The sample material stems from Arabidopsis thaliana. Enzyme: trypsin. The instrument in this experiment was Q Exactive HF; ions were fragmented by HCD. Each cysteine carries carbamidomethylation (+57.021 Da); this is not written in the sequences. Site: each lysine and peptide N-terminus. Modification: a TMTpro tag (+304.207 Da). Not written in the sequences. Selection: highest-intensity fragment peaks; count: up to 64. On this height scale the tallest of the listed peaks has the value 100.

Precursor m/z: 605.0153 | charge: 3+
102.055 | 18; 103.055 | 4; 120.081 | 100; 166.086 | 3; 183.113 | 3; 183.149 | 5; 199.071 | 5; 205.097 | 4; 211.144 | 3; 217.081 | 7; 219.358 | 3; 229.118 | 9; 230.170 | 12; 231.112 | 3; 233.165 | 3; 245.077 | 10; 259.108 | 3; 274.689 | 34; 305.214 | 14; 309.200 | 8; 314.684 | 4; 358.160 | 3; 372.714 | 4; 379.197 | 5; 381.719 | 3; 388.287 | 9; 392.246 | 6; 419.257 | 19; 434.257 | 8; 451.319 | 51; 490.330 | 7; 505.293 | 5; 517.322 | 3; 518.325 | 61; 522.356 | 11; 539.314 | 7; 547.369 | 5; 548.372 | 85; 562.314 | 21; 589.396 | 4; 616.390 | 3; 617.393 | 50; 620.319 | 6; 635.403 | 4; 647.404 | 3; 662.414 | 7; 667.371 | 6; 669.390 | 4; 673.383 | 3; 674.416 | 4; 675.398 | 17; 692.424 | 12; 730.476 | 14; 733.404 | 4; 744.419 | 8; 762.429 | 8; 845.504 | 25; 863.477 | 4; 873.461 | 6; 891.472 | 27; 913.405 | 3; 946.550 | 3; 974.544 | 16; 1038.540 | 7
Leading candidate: NVVLDEFGSPK (prob. 99%)
Mods: only the fixed ones; Elemental formula: C70[13C]14H135N15[15N]4O24; Mass error: -2.1 ppm; Matched intensity: 71%; Bonds covered: 10 of 10; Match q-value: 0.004; Precursor neutral mass: 1812.024 Da
Interpreted peaks:
F immonium	120.08
y2	548.37
b2	518.33
y1	451.32
b3	617.39
y2^2+	274.69
b5	845.50
b1	419.26
E immonium	102.06
y4-17	675.40
b6	974.54
tag ion	305.21
b4	730.48
y4	692.42
int DE	245.08
int LD	229.12
y3-18^2+	309.20
a2	490.33
int DE-28	217.08
y4-18	674.42
a3	589.40
y3	635.40
int FG	205.10
int LDE	358.16
a6	946.55